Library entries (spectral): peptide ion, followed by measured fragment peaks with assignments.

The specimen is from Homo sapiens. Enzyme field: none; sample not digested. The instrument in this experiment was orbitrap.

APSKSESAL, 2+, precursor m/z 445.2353
70.066,517 (immonium P)
72.082,91
73.048,65
84.045,49 (immonium E-H2O)
84.082,79 (immonium K-NH3)
86.097,724 (immonium L/I)
91.058,96
102.056,42 (immonium E)
104.054,54
118.087,54
129.103,135
132.103,570 (y1)
141.103,297 (a2)
143.119,39
149.046,64
157.098,51 (int(PS-CO))
159.077,62 (int(SA))
167.056,88
169.098,159 (b2)
185.093,44 (int(PS))
189.124,69
203.140,137 (y2)
216.135,28 (int(SK))
261.156,45
313.188,70 (int(PSK))
326.159,27
341.019,131
359.030,611
362.847,64
363.181,38
368.522,59
368.856,27
402.734,28
410.219,59
412.233,62
429.091,46
509.284,151
529.264,33 (int(PSKSE))
547.322,32
572.270,34
590.279,47
641.325,77
659.339,162 (a7)
664.364,47
669.322,272 (b7-H2O)
687.333,411 (b7)
701.322,43
721.375,189 (y7)
730.376,120 (a8)
732.402,49
758.347,64
758.371,73 (b8)
772.420,52
800.416,84 (y8-H2O)
802.409,97
803.477,158
818.425,999 (y8)
831.472,265
863.501,82
873.484,82
889.458,28
891.428,47
934.518,93
962.514,144
Confidence: almost certain

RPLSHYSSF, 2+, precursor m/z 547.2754
84.082,28
86.097,80 (immonium L/I)
110.072,73 (immonium H)
112.087,11 (immonium R-NH3)
118.087,33
120.081,73 (immonium F)
129.102,32
132.102,32
136.076,557 (immonium Y)
157.109,38
166.087,109 (y1)
175.072,66 (int(SS))
185.093,25
209.843,35
223.108,16 (int(YS-CO))
229.155,42
235.108,35 (y2-H2O)
251.103,39 (int(YS))
253.119,150 (y2)
254.161,29 (b2)
256.130,13
281.150,26
296.673,21
320.124,16
322.140,14 (y3-H2O)
340.151,16 (y3)
367.245,15 (b3)
382.206,13
407.222,18
413.217,11
425.223,12
425.703,13
447.227,27
454.278,54 (b4)
482.246,17
490.786,15
503.790,54
529.263,44
538.302,15
538.768,35
543.257,14
563.340,292 (a5)
574.313,12 (b5-NH3)
591.338,999 (b5)
662.747,11
709.381,15
726.406,252 (a6)
737.429,21
754.401,531 (b6)
795.427,27
797.356,19
815.371,29
823.422,318 (b7-H2O)
838.479,49
841.430,619 (b7)
892.446,271
909.514,25
910.452,286 (b8-H2O)
928.465,162 (b8)
946.473,72
960.420,12
970.244,13
1093.539,260 (precursor)
1093.623,200
Confidence: almost certain

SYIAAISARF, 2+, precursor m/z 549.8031
85.502,25
86.097,689 (immonium L/I)
106.743,25
110.072,36
115.038,25
120.081,229 (immonium F)
129.103,48
136.076,278 (immonium Y)
149.306,24
157.133,40 (int(IA-CO))
166.086,132 (y1)
171.781,31
174.117,28
182.081,60
185.129,37 (int(IA))
189.087,33
196.523,27
200.608,26
201.124,44 (int(IS))
203.990,32
205.704,35
208.376,26
209.499,35
209.513,62
209.527,32
209.537,40
209.546,40
217.082,57
221.790,26
223.108,651 (a2)
237.124,57
244.745,26
251.103,999 (b2)
256.166,48 (int(IAA))
265.156,29
277.118,31
279.098,257
290.288,31
302.370,35
309.714,53
319.166,28
364.186,74 (b3)
371.184,31
393.224,55 (y3)
401.182,37
402.720,47
464.925,37
480.256,159 (y4)
493.267,75
516.381,49
591.365,62
592.366,261
593.341,286 (y5)
664.380,580 (y6)
686.267,41
720.404,176
721.408,321
735.414,959 (y7)
819.471,203
834.416,50
848.503,396 (y8)
1033.749,51
1078.117,61
1099.581,262
Confidence: almost certain

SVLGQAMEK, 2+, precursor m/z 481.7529
70.066,136
72.082,228 (immonium V)
84.045,39 (immonium E-H2O)
84.082,53 (immonium K-NH3)
86.097,349 (immonium L/I)
87.045,29
87.056,40
101.072,60 (immonium Q)
102.056,22 (immonium E)
110.072,28
120.081,120
129.103,85 (y1-H2O)
130.087,19 (y1-NH3)
132.102,57
136.076,82
141.103,27
143.118,307 (int(LG-CO))
147.113,75 (y1)
155.082,12
159.077,34
159.092,24
159.113,999 (a2)
166.087,44
169.098,20 (b2-H2O)
171.113,171 (int(LG))
173.129,22
182.082,40
187.108,355 (b2)
205.097,29
209.048,24
214.120,19
227.176,30
235.120,17
235.145,20
239.103,33
242.151,34
258.145,38 (y2-H2O)
261.156,50
276.135,33
276.156,40 (y2)
277.119,21
299.173,38 (int(LGQ))
370.209,18 (int(LGQA))
371.241,40
375.134,61
375.226,12
388.704,35 (y7++)
407.197,80 (y3)
418.210,26
464.249,15
478.234,94 (y4)
513.242,35
561.305,83
606.293,15 (y5)
648.335,23
650.354,57
663.315,466 (y6)
700.410,16
721.389,54
776.400,579 (y7)
792.426,207
816.426,130
857.358,47
945.438,19
Confidence: almost certain

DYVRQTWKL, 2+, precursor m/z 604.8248
231.098,24
241.082,22
251.103,32 (a2)
259.093,34
260.197,49 (y2)
279.098,22 (b2)
312.119,31
330.130,30
397.209,56
424.219,21
425.203,47
454.230,11
539.246,44
595.820,27 (precursor-H2O++)
635.303,11
652.332,114
662.324,13 (b5)
700.392,24
763.374,80 (b6)
765.415,117
799.456,11
878.503,14
905.427,43
921.461,59 (a7)
949.451,348 (b7)
949.532,23
1080.572,14
1093.619,103 (y8)
1095.559,93
1191.635,114
1208.644,999 (precursor)
Confidence: almost certain

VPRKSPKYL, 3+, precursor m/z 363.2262
84.045,36
84.082,155 (immonium K-NH3)
86.097,522 (immonium L/I)
104.053,33
110.072,140
116.071,14
120.081,42
127.087,40
129.103,230
130.087,55
132.102,124 (y1)
136.076,179 (immonium Y)
143.119,45
147.113,50
167.070,30
208.632,17
208.644,46
226.156,54
235.111,52
254.162,52
275.162,15
295.165,97 (y2)
347.205,55
354.201,69
414.747,15
423.198,15
426.235,13
431.730,18
480.269,51
481.322,17 (b4)
486.294,33
510.268,30
520.313,32 (y4)
522.224,35
551.329,19 (b5-NH3)
574.298,60
583.367,15
619.331,55
632.353,14
636.357,47
661.361,39
690.368,52
694.439,464 (int(PRKSPK))
708.378,182
725.401,813
726.780,93
793.507,97 (b7)
827.483,69
829.500,98
839.490,219
857.501,529
859.524,26
875.513,98
885.560,53
912.574,149
937.566,67
960.514,75
970.577,92 (y8-H2O)
974.550,244
974.583,88
975.519,31
976.584,117
988.596,999 (y8)
1086.673,136
Confidence: almost certain